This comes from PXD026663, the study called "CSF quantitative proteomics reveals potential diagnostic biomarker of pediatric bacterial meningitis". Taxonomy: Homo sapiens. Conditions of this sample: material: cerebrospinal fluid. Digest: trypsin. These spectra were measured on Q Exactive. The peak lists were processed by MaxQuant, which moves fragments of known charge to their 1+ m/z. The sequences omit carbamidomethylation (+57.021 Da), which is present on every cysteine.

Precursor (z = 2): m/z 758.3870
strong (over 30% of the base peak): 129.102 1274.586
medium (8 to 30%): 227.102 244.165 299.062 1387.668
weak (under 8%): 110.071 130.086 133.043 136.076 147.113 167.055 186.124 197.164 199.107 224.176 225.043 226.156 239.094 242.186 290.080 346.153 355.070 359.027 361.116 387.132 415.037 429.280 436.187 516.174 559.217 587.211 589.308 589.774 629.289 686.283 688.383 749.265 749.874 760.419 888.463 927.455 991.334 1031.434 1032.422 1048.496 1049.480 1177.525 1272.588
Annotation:
m/z 147.113: y1 +K
m/z 244.165: y2 +P
m/z 429.280: y4 +GK
m/z 589.308: y5 +C
m/z 688.383: y6 +V
m/z 888.463: y8 +EA
m/z 1048.496: y9 +C
m/z 1177.525: y10 +E
m/z 1274.586: y11 +P
m/z 1387.668: y12 +L
m/z 242.186: b2 +KL
m/z 927.455: b8
m/z 1272.588: b11 +CGK
m/z 129.102: y1-18
m/z 130.086: y1-17
m/z 226.156: y2-18
m/z 629.289: y11-17(2+)
m/z 224.176: b2-18
m/z 749.874: p-17(2+)
m/z 186.124: GK internal
m/z 199.107: PE-28 internal
m/z 227.102: PE internal
m/z 290.080: EC internal
m/z 346.153: CGK internal
m/z 361.116: CEA internal
m/z 387.132: PEC internal
m/z 516.174: PECE internal
m/z 587.211: PECEA internal
m/z 686.283: PECEAV internal
m/z 133.043: immonium C(cam)
Top hit: KLPECEAVCGKPK 0.99
Modifications: only the fixed ones
Formula: C64H110N18O20S2
Theoretical neutral mass: 1514.7585 Da
Error: +0.6 ppm
Matched intensity: 84%
Bond coverage: 10 of 12
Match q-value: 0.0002
Observed mass: 1514.759 Da
Termini: one end was not made by the enzyme
Order taken from the database: E6-A7, G10-K11